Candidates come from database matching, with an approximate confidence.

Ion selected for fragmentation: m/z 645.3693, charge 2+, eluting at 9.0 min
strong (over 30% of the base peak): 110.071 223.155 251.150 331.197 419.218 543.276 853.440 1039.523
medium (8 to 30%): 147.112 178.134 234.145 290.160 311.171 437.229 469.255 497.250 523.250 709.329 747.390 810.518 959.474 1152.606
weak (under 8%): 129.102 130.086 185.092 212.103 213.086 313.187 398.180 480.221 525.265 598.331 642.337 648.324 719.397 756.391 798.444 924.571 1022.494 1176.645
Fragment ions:
| m/z | ion |
|---|---|
| 110.071 | imm. H |
| 223.155 | a2 |
| 251.150 | b2 |
| 480.221 | b4 |
| 810.518 | y8 |
| 1176.645 | y11 |
Best candidate: LHDNPALLAAVR
Probability correct: 0.90
Modifications: none
Molecular formula: C57H96N18O16
Matched intensity: 28%
Bond coverage: 3 of 11
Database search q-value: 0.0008

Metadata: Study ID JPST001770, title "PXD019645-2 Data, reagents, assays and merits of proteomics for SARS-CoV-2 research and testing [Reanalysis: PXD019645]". Digestion protease: trypsin. The mass spectrometer used for acquisition was Orbitrap Fusion Lumos.